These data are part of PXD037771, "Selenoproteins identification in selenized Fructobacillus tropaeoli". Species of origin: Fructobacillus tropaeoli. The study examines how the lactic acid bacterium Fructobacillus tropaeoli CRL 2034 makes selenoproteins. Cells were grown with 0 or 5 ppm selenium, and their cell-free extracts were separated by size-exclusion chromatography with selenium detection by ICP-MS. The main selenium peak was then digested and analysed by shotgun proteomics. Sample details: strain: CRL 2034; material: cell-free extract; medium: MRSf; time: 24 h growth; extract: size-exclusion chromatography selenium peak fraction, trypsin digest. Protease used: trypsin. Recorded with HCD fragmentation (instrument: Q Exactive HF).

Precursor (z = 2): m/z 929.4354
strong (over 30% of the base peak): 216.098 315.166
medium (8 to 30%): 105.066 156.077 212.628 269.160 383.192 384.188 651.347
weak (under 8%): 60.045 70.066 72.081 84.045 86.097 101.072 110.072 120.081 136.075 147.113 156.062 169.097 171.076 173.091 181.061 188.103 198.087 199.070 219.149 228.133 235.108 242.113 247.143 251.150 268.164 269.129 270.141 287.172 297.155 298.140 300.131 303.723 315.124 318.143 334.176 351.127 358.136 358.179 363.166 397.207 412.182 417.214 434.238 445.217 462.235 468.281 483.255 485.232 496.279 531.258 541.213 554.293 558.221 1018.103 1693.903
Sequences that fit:
* SQVFSTAEDNQPAVDIH: 0.99
Elemental formula: C79H120N22O30
Calculated monoisotopic mass: 1856.8541 Da
Precursor mass error: +1.2 ppm
Backbone bonds with an ion: 9 of 16
From protein: Chaperone protein DnaK (dnaK, A0ABN9YJH5)
Protein positions: 394-410
Organism: Fructobacillus tropaeoli
Neutral mass: 1856.856 Da
Residues the ladder does not order: S1-Q2, S5-Q11
Explained peaks:
60.045 a1
70.066 P immonium
72.081 V immonium
84.045 E-H2O immonium
86.097 L/I immonium
101.072 Q immonium
110.072 H immonium
120.081 F immonium
156.077 y1
169.097 int PA
173.091 int TA
188.103 a2
198.087 b2-H2O
199.070 b2-NH3
216.098 b2
219.149 int VF-CO
228.133 int QV
235.108 int FS
247.143 int VF
251.150 y2-H2O
268.164 int PAV
269.160 y2
287.172 a3
297.155 b3-H2O
298.140 b3-NH3
315.166 b3
334.176 int VFS
358.136 int DNQ
383.192 int PAVD
384.188 y3
434.238 a4
462.235 b4
483.255 y4
496.279 int PAVDI
531.258 b5-H2O
554.293 y5
651.347 y6